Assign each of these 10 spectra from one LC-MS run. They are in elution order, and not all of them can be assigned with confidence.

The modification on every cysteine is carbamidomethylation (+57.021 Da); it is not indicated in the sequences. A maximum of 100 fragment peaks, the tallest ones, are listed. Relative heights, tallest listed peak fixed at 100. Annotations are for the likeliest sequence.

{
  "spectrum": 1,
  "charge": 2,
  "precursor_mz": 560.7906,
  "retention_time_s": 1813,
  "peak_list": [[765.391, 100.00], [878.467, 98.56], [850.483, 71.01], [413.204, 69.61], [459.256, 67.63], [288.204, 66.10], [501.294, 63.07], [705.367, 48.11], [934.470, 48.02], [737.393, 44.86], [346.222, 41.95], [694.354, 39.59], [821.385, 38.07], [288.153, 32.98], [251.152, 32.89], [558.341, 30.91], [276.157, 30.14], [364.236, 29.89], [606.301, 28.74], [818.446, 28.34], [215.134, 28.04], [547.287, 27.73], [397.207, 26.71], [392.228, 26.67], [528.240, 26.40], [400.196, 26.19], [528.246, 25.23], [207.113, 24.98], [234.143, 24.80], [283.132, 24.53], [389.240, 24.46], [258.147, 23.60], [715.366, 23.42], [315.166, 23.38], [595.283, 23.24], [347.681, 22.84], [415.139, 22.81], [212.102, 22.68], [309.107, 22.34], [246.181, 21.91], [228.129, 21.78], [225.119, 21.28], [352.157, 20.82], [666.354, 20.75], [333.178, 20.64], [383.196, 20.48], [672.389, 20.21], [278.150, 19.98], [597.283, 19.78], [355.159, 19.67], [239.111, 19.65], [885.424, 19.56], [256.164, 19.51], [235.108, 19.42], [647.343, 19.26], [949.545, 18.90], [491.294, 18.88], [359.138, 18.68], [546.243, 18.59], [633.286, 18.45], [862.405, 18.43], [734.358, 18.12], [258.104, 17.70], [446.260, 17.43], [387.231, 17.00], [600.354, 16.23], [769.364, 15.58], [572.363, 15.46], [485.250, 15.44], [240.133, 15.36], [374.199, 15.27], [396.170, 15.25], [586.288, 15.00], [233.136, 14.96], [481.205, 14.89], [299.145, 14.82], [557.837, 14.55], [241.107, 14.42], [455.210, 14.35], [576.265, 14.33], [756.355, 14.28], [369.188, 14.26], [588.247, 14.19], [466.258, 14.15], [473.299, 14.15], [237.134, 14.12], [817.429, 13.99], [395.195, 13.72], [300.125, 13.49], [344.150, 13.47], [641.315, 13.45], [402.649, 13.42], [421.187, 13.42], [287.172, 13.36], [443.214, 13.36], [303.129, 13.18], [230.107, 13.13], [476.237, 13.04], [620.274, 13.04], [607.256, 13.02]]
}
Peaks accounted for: y2 +EK 276.157; y3 +I 389.240; y6 +EDT 734.358; y7 +S 821.385; y8 +L 934.470; b4 387.231; y2-H2O 258.147
Ranked matches: {"SVLSEDTIEK": 0.75}

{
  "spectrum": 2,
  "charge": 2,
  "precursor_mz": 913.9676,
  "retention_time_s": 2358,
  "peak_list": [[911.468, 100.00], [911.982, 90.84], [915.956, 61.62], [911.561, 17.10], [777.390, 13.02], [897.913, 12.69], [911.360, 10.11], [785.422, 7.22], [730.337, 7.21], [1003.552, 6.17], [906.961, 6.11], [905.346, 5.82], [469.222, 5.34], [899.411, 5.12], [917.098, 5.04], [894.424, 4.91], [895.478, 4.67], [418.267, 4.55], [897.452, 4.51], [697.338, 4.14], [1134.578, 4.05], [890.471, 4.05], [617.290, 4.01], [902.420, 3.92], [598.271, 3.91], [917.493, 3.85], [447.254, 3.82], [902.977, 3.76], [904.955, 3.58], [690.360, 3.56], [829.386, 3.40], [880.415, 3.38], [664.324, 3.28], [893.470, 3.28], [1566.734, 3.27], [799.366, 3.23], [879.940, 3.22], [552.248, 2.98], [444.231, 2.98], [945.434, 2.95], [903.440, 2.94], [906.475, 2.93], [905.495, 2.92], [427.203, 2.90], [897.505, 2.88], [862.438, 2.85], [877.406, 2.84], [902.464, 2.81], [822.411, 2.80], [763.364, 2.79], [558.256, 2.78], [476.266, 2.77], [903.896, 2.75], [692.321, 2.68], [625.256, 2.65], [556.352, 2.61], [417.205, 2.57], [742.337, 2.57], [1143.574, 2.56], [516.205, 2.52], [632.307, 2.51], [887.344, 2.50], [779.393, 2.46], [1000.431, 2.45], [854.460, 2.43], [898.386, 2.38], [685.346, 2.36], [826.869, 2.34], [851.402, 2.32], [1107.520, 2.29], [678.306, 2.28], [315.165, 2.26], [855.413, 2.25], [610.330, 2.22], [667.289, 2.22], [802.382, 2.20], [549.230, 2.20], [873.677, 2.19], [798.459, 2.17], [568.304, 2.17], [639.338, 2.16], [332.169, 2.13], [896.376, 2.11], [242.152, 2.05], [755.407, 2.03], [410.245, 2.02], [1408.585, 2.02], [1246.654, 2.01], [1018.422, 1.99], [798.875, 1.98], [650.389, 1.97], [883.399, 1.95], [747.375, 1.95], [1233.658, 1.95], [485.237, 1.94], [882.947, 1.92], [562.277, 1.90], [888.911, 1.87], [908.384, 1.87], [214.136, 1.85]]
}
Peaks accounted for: -
Ranked matches: no confident match

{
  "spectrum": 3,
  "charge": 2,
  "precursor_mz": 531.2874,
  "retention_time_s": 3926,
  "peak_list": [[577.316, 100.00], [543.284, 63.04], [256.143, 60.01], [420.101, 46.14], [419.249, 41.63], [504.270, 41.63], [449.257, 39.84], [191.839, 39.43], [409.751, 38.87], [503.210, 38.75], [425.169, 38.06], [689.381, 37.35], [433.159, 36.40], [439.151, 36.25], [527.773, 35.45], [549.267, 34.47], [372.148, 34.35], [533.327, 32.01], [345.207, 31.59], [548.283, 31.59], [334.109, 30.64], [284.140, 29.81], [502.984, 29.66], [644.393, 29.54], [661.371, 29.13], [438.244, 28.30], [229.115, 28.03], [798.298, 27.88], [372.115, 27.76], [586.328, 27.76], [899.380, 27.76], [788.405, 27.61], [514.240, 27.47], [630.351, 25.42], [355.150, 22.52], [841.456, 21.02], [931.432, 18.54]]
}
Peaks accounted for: -
Ranked matches: unknown

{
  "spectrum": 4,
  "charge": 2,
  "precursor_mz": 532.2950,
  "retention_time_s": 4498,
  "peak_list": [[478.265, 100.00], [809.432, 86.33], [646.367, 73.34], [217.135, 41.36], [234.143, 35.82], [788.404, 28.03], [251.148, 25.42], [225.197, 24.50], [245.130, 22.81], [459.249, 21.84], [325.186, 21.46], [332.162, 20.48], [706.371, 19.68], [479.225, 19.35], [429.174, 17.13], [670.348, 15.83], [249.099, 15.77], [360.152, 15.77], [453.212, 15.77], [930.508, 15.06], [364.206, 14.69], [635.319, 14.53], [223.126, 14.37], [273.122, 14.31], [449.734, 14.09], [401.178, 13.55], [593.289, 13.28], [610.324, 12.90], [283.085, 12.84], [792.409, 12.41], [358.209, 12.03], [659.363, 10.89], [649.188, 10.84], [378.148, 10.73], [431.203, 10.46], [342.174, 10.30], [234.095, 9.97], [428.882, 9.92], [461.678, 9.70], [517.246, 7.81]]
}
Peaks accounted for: -
Ranked matches: no confident match

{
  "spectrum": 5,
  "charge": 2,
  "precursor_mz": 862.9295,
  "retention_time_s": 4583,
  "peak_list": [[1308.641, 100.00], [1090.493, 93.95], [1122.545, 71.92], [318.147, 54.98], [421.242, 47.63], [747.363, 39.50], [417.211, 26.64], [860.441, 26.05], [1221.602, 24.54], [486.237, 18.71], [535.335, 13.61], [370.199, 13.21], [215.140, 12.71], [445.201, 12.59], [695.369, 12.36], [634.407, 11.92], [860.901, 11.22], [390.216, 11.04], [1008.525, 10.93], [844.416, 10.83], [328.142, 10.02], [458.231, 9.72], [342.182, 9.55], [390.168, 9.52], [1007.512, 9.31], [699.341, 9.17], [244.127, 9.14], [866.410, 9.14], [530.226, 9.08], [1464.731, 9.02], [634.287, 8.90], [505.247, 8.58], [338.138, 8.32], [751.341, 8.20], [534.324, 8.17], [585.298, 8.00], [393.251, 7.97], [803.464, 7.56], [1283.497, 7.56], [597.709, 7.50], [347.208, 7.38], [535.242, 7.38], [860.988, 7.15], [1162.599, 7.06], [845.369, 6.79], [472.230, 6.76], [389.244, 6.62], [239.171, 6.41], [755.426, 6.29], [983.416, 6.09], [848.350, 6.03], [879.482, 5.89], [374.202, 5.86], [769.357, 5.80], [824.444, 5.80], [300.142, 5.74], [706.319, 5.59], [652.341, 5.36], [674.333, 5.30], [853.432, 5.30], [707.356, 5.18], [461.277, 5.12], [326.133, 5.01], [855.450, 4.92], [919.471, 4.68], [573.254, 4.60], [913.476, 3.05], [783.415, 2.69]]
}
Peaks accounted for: -
Ranked matches: unidentified

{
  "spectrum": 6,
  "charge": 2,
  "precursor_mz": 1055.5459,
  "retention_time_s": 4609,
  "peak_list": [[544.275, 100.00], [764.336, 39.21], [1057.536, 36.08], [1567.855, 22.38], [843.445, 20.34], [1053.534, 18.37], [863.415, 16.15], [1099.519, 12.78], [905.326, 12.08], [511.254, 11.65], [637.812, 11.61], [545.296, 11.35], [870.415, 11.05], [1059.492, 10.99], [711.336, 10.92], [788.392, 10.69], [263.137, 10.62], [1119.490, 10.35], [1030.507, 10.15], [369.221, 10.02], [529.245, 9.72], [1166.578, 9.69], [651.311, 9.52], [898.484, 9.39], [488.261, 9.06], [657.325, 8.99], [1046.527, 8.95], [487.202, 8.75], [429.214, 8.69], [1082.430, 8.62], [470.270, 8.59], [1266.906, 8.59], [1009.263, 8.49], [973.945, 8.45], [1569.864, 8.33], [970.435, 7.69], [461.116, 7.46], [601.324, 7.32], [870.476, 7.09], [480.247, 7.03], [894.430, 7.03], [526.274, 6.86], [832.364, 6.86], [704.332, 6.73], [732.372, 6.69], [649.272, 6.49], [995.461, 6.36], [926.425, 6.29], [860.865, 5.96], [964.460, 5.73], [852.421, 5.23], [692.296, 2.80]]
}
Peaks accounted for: -
Ranked matches: unknown

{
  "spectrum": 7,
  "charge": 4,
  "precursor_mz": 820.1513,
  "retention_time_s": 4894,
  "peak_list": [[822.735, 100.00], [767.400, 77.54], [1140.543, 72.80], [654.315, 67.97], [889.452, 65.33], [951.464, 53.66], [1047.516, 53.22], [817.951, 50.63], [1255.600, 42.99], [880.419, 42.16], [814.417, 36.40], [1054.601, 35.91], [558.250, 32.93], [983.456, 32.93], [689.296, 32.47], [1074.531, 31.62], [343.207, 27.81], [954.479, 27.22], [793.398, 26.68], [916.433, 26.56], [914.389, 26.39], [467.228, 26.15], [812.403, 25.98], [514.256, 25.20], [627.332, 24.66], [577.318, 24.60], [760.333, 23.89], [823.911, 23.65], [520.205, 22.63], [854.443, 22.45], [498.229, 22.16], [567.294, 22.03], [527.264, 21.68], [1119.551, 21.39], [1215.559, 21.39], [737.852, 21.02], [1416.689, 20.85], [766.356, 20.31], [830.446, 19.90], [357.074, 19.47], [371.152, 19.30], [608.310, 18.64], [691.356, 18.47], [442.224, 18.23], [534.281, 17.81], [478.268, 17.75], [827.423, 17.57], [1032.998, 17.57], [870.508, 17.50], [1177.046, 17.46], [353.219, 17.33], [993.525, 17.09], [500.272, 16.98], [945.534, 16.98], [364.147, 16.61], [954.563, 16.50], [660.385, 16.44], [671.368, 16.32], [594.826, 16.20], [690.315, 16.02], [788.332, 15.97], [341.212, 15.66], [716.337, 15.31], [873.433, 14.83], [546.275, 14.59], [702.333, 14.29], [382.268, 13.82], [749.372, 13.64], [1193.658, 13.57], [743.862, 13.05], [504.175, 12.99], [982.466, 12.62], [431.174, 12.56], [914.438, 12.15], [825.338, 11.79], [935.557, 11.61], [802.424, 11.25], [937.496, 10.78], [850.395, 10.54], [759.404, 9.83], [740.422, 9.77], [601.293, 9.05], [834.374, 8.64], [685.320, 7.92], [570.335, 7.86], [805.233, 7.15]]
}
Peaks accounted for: y6 654.315; y7 +L 767.400; b3 +DTF 364.147; b12++ 737.852; b17++ 983.456; b18++ +V 1032.998; b6-H2O 702.333
Ranked matches: {"DTFLDKDHFNQLLFSSGVTDMVLSTFSGR": 0.90}

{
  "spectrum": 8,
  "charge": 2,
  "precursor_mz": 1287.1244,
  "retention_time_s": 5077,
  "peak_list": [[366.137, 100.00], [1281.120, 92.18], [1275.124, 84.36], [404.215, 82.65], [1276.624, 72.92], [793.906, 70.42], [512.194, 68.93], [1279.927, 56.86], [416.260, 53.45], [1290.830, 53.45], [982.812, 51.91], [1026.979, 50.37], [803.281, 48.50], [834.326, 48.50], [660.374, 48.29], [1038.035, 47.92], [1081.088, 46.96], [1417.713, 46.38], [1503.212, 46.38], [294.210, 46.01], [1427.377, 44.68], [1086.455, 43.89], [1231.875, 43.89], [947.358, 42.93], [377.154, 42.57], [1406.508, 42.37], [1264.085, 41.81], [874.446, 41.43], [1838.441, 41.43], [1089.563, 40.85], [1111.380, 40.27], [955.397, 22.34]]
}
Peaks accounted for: -
Ranked matches: no peptide assigned

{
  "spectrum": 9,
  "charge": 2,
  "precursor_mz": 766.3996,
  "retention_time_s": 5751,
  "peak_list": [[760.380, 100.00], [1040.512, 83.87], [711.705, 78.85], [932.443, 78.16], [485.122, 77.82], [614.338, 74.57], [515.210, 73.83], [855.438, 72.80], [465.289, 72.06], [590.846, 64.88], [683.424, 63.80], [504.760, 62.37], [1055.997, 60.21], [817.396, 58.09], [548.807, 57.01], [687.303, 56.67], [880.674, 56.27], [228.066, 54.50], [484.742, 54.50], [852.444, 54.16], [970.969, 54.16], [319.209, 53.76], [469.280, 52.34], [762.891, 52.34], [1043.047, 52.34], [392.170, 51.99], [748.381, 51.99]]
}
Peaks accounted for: y6 760.380; b4 469.280
Ranked matches: {"ALRQTMANQEEIK": 0.50}

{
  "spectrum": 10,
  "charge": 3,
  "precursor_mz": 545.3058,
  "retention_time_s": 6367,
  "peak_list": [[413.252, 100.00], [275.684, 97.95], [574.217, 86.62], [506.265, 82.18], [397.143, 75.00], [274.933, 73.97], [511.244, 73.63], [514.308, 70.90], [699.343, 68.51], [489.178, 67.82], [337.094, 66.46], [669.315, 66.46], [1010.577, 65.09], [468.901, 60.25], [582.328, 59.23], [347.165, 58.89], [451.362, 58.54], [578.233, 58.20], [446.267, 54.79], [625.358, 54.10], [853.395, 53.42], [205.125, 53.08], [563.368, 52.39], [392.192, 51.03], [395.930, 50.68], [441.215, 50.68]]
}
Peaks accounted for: -
Ranked matches: unassigned

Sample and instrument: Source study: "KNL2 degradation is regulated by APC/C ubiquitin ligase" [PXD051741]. Source organism: Arabidopsis thaliana. Conditions of this sample: extract: IgG bead affinity purification, in-gel tryptic digest. Cleaved with trypsin. Note that the instrument was maXis.